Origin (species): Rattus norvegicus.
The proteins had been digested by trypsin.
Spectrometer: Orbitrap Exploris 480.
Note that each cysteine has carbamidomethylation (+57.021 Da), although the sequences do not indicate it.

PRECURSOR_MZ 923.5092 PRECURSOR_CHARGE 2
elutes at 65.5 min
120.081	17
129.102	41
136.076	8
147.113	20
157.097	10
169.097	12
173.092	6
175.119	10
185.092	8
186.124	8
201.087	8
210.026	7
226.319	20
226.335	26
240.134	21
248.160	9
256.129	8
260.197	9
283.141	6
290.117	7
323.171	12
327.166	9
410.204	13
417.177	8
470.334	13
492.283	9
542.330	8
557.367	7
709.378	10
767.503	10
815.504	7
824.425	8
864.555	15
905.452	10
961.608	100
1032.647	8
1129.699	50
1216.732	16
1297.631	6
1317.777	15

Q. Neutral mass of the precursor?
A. A neutral mass of 1845.004 Da follows from (m/z − 1.00728) × 2.

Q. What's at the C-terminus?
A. K, lysine.

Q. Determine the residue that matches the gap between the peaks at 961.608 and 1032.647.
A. The gap comes to 71.039. The residue that fits is alanine (A), residue mass 71.037.

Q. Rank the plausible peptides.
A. MASPAATSPAPPPISPIIK
Reliability: firm, 99%

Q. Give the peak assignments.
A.
129.102: y(1)-H2O
147.113: y(1)
157.097: int(SP-CO)
169.097: int(PA)
173.092: int(AT)
185.092: int(SP)
240.134: int(PAA)
256.129: int(ASP)
260.197: y(2)
290.117: b(3)
327.166: int(ASPA)
470.334: y(4)
492.283: int(PPPIS)
557.367: y(5)
767.503: y(7)
864.555: y(8)
961.608: y(9)
1032.647: y(10)
1129.699: y(11)
1216.732: y(12)
1317.777: y(13)

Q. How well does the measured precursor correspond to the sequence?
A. The mass error is -1.7 ppm, as the calculated m/z is 923.5108.

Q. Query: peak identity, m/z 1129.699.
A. m/z 1129.699 is labelled y(11), which refers to the last 11 residues (PAPPPISPIIK), charge 1+.

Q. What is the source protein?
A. Cdc42 effector protein 1 (Cdc42ep1, A1A5P0), residues 99 to 117.